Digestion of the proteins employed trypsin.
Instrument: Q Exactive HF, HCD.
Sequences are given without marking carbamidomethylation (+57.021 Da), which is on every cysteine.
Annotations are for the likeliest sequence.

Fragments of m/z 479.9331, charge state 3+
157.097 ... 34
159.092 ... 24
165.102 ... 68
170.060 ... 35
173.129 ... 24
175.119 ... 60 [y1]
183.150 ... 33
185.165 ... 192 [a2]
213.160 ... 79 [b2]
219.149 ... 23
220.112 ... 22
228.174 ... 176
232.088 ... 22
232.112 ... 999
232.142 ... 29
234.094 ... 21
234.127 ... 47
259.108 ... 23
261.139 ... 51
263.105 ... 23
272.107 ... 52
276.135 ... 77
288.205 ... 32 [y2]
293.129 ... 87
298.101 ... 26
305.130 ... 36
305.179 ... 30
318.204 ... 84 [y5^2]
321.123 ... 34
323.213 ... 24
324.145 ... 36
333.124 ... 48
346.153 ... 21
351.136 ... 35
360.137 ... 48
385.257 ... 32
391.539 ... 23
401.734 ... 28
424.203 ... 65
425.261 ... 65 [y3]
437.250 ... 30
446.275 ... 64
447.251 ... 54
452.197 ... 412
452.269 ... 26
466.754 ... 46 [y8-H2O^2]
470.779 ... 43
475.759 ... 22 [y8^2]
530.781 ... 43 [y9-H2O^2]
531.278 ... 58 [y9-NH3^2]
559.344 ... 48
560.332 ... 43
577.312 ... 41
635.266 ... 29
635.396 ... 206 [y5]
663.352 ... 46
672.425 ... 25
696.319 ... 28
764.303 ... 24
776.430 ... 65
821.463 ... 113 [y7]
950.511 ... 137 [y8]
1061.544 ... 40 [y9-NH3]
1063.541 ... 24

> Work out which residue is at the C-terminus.
Arginine (R)

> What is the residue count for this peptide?
The peptide has 12 residues.

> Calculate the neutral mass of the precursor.
Take the m/z, subtract 1.00728, multiply what remains by 3, and you get 1436.777 Da.

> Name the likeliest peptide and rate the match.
{"LVFQEGEPIHLR": 0.99}

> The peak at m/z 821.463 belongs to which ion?
The ion y7 gives the peak at m/z 821.463; it corresponds to the last 7 residues (GEPIHLR), charge 1+.

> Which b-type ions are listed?
b2.

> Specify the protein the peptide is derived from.
Ig-like domain-containing protein (LOC102150150, A0A3Q2H088), residues 140 to 151; it is shared, with other genes numbering 2.